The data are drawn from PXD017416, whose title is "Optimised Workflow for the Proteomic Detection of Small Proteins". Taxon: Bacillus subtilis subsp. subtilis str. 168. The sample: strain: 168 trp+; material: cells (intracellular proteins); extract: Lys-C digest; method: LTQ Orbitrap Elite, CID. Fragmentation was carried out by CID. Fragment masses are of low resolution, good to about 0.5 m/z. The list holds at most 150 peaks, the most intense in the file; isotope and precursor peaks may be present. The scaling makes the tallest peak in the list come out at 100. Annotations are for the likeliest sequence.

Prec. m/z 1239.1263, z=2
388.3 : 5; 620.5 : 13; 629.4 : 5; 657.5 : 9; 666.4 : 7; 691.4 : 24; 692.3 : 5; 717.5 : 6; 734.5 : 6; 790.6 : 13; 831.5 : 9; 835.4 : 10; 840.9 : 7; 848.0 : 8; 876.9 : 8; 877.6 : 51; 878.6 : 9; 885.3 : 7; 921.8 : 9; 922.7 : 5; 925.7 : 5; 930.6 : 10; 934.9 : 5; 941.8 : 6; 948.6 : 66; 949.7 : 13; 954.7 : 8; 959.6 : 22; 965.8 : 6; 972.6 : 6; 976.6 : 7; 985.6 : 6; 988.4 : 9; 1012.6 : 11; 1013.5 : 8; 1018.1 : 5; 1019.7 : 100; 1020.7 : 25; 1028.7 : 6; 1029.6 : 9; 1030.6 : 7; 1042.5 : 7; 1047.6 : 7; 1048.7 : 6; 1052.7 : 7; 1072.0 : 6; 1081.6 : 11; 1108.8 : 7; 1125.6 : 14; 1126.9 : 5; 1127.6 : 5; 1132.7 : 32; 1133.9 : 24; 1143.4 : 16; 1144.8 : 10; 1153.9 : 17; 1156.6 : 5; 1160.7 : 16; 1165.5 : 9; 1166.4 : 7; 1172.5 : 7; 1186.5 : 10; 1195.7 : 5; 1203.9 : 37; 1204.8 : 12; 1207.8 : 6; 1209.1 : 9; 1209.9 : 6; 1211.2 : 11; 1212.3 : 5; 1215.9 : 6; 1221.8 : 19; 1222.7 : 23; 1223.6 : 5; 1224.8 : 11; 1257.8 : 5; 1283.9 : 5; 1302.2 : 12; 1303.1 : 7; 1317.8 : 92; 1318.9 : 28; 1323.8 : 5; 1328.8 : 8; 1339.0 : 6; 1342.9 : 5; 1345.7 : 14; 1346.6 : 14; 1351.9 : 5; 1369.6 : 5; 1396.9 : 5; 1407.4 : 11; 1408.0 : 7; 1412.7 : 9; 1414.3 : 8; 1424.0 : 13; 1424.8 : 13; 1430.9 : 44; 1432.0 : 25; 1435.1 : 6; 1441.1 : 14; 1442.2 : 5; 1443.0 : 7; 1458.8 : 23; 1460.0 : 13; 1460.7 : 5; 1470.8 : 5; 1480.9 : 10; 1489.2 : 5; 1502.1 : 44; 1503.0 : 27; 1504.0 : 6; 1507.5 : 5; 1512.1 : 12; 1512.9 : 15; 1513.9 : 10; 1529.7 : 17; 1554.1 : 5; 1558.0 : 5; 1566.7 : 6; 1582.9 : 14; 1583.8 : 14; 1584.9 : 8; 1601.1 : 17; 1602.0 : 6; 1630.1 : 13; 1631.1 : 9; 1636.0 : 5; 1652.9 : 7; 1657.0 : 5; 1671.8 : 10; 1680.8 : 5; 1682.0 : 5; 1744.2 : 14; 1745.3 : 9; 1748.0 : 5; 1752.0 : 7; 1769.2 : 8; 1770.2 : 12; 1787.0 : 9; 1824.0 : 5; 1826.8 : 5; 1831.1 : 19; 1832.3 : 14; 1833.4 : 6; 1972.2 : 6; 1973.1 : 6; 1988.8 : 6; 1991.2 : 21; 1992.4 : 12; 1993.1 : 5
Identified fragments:
| m/z | ion |
|---|---|
| 388.3 | y4 |
| 620.5 | y6 +MT |
| 691.4 | y7 +A |
| 790.6 | y8 +V |
| 877.6 | y9 +S |
| 948.6 | y10 +A |
| 1019.7 | y11 +A |
| 1132.7 | y12 +L |
| 1203.9 | y13 +A |
| 1317.8 | y14 +N |
| 1430.9 | y15 +L |
| 1502.1 | y16 +A |
| 1630.1 | y17 +Q |
| 1744.2 | y18 +N |
| 1831.1 | y19 +S |
| 1991.2 | y20 +C[Carbamidomethyl] |
| 1052.7 | y21++ +I |
| 734.5 | b7 |
| 976.6 | b9 +NQ |
| 1047.6 | b10 +A |
| 1160.7 | b11 +L |
| 1345.7 | b13 +NA |
| 1458.8 | b14 +L |
| 1529.7 | b15 +A |
| 1601.1 | b16 +A |
| 1787.0 | b18 +SV |
| 930.6 | y10-H2O |
| 629.4 | b6-H2O |
| 717.5 | b7-NH3 |
| 831.5 | b8-NH3 |
| 959.6 | b9-NH3 |
| 1029.6 | b10-H2O |
| 1257.8 | b12-NH3 |
| 1328.8 | b13-NH3 |
| 1512.9 | b15-NH3 |
| 1582.9 | b16-H2O |
| 1972.2 | b20-NH3 |
| 692.3 | y7 13C |
| 878.6 | y9 13C |
| 949.7 | y10 13C |
| 1020.7 | y11 13C |
| 1048.7 | b10 13C |
| 1133.9 | y12 13C |
| 1204.8 | y13 13C |
| 1318.9 | y14 13C |
| 1346.6 | b13 13C |
| 1432.0 | y15 13C |
| 1503.0 | y16 13C |
| 1513.9 | b15-NH3 13C |
| 1583.8 | b16-H2O 13C |
| 1602.0 | b16 13C |
| 1631.1 | y17 13C |
| 1745.3 | y18 13C |
| 1992.4 | y20 13C |
Best match: ATSNIC[Carbamidomethyl]SNQALNALAASVAMTALGK (prob. 0.99)
Modified residues: carbamidomethylation on C6
Formula: C102H177N31O36S2
Precursor error: -1.4 ppm
Share of listed intensity explained: 59%
Cleavages seen: 17 of 24
Organism: Bacillus subtilis
Residues whose order the peaks leave open: A1-N4, M20-T21, A22-K25